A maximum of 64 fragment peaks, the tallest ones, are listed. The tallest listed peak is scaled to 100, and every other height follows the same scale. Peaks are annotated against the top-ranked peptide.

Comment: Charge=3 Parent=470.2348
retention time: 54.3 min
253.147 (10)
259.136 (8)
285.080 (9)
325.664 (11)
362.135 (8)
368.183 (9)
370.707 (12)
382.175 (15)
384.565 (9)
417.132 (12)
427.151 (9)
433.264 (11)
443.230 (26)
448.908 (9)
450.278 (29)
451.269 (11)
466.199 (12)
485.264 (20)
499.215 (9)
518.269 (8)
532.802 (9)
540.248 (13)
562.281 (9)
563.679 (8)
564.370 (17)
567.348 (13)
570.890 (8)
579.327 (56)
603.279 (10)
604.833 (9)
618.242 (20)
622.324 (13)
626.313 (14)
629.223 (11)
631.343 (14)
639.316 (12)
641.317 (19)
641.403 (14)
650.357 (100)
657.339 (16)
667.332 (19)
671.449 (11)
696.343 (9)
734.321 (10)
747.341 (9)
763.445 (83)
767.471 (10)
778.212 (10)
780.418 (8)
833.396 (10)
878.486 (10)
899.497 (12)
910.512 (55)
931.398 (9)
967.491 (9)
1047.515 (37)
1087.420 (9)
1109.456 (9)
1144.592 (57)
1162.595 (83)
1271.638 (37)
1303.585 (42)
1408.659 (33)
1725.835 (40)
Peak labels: 450.278: y3 +FKR, 579.327: y4 +E, 650.357: y5 +A, 763.445: y6 +I, 910.512: y7 +F, 1162.595: y9 +N[Deamidated]H, 631.343: y10²⁺ +V, 362.135: b3 +M[Oxidation]VN[Deamidated], 433.264: y3-NH3, 1144.592: y9-H2O, 622.324: y10-H2O²⁺, 448.908: prec-CH4SO³⁺
Proposed peptide: M[Oxidation]VN[Deamidated]HFIAEFKR (98%)
Chemical formula: C64H97N17O17S
Share of listed intensity explained: 41%
Bond coverage: 8 of 10
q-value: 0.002
From protein: Heat shock cognate 71 kDa protein (HSPA8, P11142)
Protein's organism: Homo sapiens
Precursor neutral mass: 1407.683 Da
Order taken from the database: F9-R11

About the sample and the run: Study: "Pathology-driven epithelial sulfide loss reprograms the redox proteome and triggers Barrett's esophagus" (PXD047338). This one is from Homo sapiens. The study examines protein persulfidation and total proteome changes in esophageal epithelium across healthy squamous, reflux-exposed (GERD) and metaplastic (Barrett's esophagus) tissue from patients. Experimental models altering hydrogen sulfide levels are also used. The sample: material: esophageal biopsy. The proteins underwent trypsin digestion. The spectra were recorded on timsTOF Pro 2.